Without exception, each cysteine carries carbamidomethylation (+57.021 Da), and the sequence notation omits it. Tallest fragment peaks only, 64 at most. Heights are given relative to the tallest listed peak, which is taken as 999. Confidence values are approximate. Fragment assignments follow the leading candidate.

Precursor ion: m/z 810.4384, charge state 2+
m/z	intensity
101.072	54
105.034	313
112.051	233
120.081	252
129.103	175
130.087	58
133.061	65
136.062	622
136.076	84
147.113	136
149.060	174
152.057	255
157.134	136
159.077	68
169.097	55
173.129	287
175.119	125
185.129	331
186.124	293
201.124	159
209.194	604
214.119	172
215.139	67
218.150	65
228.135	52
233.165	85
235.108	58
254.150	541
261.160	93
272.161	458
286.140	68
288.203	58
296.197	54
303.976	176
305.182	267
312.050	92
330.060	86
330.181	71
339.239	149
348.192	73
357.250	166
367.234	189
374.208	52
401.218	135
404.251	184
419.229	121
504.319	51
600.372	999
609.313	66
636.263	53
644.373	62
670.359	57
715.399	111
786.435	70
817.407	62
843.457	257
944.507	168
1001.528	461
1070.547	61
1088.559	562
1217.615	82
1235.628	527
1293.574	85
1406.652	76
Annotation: {"y1+ +K": 147.113, "y2+ +A": 218.150, "y3+ +S": 305.182, "y4+ +V": 404.251, "y6+ +PV": 600.372, "y7+ +D": 715.399, "y8+ +A": 786.435, "y9+ +G": 843.457, "y10+ +T": 944.507, "y11+ +G": 1001.528, "y12+ +S": 1088.559, "y13+ +F": 1235.628, "b2+ +LA": 185.129, "b3+ +S": 272.161, "y1-H2O+": 129.103, "y1-NH3+": 130.087, "y2-NH3+": 201.124, "y12-H2O+": 1070.547, "y13-H2O+": 1217.615, "y13-H2O++": 609.313, "b3-H2O+": 254.150, "b4-H2O+": 367.234, "a2+": 157.134, "AS internal": 159.077, "IF-CO internal": 233.165, "FS internal": 235.108, "IF internal": 261.160, "PVV internal": 296.197, "SIF-H2O internal": 330.181, "SIF internal": 348.192, "ASIF internal": 419.229, "imm F": 120.081}
Suggested sequence: LASIFSGTGADPVVSAK - near certain, 99%
Elemental formula: C72H118N18O24
Calculated monoisotopic mass: 1618.8566 Da
Precursor mass error: +3.5 ppm
Protein match: GDNF family receptor alpha-2 (Gfra2, O08842)
Taxon: Mus musculus
Observed mass: 1618.862 Da
Order not fixed by the main ion series: L1-A2, P12-V13

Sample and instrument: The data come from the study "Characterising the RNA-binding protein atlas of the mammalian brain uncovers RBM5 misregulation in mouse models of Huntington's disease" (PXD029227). Species: Mus musculus. Sample details: material: brain hemisphere dissociated cells; genotype: wild type (R6/2 littermate); treatment: UV cross-linked (254 nm); extract: oligo(dT) pull-down of RNA-bound peptides; method: Q Exactive HF, C18 nanoLC, DDA. Protease for the digest: trypsin. Fragmentation | HCD.